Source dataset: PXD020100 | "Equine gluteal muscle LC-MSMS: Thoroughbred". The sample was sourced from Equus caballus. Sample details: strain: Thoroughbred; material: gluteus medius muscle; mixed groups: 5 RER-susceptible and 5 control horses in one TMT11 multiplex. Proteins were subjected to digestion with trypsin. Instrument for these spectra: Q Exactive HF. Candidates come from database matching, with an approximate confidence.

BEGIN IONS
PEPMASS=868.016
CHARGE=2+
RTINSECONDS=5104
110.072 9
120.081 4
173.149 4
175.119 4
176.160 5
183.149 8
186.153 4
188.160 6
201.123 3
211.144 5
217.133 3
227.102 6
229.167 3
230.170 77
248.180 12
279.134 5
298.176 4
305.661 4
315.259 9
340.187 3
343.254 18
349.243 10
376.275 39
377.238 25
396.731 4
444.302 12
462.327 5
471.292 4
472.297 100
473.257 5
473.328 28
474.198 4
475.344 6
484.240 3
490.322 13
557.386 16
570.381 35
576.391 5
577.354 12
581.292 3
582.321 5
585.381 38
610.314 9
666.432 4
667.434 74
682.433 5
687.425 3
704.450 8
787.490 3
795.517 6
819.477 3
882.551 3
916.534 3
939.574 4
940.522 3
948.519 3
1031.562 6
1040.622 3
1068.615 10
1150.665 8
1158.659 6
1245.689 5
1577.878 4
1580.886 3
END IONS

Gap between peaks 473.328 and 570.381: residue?
The gap comes to 97.053. The residue that fits is proline (P), residue mass 97.053.

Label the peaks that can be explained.
  376.275 y1
  473.328 y2
  570.381 y3
  667.434 y4
  940.522 y7
  1150.665 y9
  343.254 b1
  472.297 b2
  585.381 b3
  682.433 b4
  795.517 b5
  882.551 b6
  939.574 b7
  1068.615 b8
  315.259 a1
  444.302 a2
  557.386 a3
  1040.622 a8
  183.149 IP-CO internal
  201.123 IS internal
  211.144 IP internal
  227.102 EP internal
  298.176 PIS internal
  340.187 EIP internal
  484.240 PISGE internal
  581.292 PISGEP internal
  230.170 whole tag

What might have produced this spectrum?
(tmt)-LEIPISGEPPPK(tmt) - near certain

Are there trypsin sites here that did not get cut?
It has none.

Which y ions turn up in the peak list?
y1, y2, y3, y4, y7 and y9.

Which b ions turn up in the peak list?
b1, b2, b3, b4, b5, b6, b7 and b8.